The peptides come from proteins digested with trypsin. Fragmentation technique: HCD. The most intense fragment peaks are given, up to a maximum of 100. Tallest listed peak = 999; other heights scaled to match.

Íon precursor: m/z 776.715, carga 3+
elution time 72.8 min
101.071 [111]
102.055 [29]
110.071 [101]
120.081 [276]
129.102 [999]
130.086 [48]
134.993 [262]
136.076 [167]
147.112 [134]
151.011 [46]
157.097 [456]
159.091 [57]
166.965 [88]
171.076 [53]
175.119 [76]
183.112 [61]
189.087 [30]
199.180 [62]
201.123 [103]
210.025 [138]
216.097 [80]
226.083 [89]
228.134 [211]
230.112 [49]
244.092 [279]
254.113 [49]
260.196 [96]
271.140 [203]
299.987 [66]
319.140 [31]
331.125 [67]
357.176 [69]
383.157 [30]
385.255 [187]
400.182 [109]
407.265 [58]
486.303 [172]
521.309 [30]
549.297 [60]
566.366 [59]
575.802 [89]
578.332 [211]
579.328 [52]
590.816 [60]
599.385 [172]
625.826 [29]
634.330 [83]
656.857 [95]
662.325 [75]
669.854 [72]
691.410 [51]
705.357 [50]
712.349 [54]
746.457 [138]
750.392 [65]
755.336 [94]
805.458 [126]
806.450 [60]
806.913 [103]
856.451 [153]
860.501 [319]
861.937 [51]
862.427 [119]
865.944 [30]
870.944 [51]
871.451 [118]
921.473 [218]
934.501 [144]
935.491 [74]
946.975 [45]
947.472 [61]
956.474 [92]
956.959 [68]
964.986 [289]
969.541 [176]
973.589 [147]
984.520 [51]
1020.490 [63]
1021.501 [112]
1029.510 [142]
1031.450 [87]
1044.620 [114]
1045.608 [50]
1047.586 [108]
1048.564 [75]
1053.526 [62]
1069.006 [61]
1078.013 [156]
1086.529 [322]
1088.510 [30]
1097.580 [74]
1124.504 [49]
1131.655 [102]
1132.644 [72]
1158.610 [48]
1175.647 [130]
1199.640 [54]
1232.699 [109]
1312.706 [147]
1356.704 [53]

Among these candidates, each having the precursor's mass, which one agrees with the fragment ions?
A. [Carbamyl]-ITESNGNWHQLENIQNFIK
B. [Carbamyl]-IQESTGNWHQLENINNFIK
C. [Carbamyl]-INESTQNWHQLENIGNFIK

C: [Carbamyl]-INESTQNWHQLENIGNFIK. The number of matched b and y ions is 7 for A, 6 for B and 21 for C.

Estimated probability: 0.99
Assignments:
- 101.071: immonium Q
- 102.055: immonium E
- 110.071: immonium H
- 120.081: immonium F
- 129.102: a1
- 130.086: y1-17
- 147.112: y1
- 157.097: b1
- 159.091: immonium W
- 171.076: internal-ST-18
- 189.087: internal-ST
- 216.097: internal-NE-28
- 226.083: internal-NE-18
- 228.134: internal-NI
- 230.112: internal-TQ
- 244.092: internal-NE
- 254.113: b2-17
- 260.196: y2
- 271.140: b2
- 319.140: internal-GNF
- 331.125: internal-NES
- 357.176: internal-LEN
- 383.157: b3-17
- 400.182: b3
- 407.265: y3
- 521.309: y4
- 578.332: y5
- 579.328: y10-18^2
- 656.857: y11^2
- 691.410: y6
- 805.458: y7
- 806.913: y13^2
- 861.937: y14-18^2
- 862.427: y14-17^2
- 870.944: y14^2
- 921.473: y15^2
- 934.501: y8
- 956.474: y16-17^2
- 964.986: y16^2
- 1020.490: y17-18^2
- 1029.510: y17^2
- 1047.586: y9
- 1078.013: y18-17^2
- 1086.529: y18^2
- 1158.610: y10-17
- 1175.647: y10
- 1312.706: y11